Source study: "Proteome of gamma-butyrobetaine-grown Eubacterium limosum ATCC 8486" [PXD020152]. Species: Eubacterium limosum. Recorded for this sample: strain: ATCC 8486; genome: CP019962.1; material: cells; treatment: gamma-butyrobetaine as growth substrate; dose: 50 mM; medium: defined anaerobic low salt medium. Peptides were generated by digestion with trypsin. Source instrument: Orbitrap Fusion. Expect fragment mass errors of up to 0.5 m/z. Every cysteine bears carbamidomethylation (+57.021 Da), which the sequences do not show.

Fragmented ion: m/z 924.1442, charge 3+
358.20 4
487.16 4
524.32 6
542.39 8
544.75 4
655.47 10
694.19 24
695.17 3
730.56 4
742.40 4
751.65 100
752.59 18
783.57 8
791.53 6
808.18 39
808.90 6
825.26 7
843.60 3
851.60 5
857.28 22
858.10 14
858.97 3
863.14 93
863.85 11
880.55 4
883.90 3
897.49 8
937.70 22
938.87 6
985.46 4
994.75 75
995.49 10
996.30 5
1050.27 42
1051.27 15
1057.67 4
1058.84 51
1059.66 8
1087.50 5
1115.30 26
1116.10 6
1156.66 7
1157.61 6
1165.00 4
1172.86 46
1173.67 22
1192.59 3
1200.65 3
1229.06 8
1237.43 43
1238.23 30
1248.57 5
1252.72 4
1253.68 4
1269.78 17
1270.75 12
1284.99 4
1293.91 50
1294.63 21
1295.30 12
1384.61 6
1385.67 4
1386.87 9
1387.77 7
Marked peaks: b5-H2O = 524.32, b5 = 542.39, b6 = 655.47, y12++ = 694.19, y6 = 730.56, y13++ = 751.65, b7 = 783.57, y14++ = 808.18, y7 = 843.60, y15++ or y22-NH3+++ = 857.28, y22+++ = 863.14, b8 = 897.49, y16++ = 937.70, y17++ = 994.75, b9 = 1057.67, y18++ = 1058.84, y9 = 1087.50, y19++ = 1115.30, b10 = 1156.66, b10 M+1 = 1157.61, y20++ = 1172.86, y10 = 1200.65, y21++ = 1237.43, b22++ = 1248.57, b11-NH3 = 1252.72, b11-NH3 M+1 = 1253.68, b11 = 1269.78, b11 M+1 = 1270.75, y22++ = 1293.91, b12 = 1384.61, b12 M+1 = 1385.67, y12 = 1386.87, y12 M+1 = 1387.77
Interpretation: AILEDIQNCVLDGELDEIKDLVQK
Confidence in the match: very strong
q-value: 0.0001
Precursor neutral mass: 2769.411 Da
Order taken from the database: A1-I2, G13-E14, D16-E17, K19-V22, Q23-K24